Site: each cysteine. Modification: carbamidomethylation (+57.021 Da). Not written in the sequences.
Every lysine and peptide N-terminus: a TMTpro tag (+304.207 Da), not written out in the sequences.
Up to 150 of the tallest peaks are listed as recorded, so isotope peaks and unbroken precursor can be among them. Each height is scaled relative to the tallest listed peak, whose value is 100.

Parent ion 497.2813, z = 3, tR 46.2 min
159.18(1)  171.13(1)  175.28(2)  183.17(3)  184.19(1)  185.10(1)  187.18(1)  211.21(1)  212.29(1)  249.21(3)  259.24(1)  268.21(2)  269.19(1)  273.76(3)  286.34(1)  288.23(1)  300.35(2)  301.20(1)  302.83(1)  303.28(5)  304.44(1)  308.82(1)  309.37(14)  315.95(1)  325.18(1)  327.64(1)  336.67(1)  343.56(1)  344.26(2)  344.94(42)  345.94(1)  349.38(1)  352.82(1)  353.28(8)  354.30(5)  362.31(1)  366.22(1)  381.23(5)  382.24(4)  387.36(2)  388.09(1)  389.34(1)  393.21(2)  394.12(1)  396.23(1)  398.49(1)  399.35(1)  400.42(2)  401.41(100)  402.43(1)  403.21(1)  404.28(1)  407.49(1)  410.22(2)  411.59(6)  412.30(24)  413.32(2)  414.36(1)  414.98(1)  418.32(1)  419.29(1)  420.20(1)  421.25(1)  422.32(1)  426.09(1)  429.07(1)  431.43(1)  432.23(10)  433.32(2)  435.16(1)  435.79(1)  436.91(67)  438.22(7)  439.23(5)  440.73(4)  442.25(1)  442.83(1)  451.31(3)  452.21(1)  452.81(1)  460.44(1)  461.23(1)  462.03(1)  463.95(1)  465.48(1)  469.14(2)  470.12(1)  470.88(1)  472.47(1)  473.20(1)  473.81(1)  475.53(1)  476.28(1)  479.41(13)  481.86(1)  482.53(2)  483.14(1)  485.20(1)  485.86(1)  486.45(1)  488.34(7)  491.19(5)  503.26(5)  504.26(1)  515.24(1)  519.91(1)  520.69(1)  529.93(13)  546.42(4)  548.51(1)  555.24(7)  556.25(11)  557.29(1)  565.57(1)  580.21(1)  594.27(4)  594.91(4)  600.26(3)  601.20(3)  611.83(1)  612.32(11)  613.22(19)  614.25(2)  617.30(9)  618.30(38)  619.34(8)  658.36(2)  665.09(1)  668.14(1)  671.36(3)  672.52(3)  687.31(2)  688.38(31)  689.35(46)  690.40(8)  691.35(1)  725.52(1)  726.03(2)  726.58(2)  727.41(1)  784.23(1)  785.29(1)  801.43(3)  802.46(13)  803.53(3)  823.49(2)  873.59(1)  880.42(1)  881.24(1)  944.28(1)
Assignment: LQAAIADAEQR
Assignment confidence: 99%
PTMs: only the fixed ones; Elemental formula: C57[13C]7H109N17[15N]2O21; Calculated monoisotopic mass: 1488.8221 Da; Precursor error: -0.0 ppm; Residues whose order the peaks leave open: L1-Q2, Q10-R11
Peaks accounted for:
401.41	b5²⁺
436.91	b6²⁺
689.35	y6
344.94	y6²⁺ or b4²⁺
618.30	y5
688.38	b4
309.37	b3²⁺ or y5²⁺
529.93	b8²⁺
802.46	y7
432.23	y3
617.30	b3
619.34	y5 iso1
690.40	y6 iso1
303.28	y2
503.26	y4
546.42	b2
803.53	y7 iso1
801.43	b5
433.32	y3 iso1
504.26	y4 iso1

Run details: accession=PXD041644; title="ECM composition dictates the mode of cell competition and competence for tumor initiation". The biological source of the sample is Mus musculus. Sample conditions: material: dermis. The protease used was trypsin. Peptides were fragmented with CID and the spectra were recorded on Orbitrap Fusion Lumos. Low-resolution MS/MS; allow 0.5 m/z on fragment masses.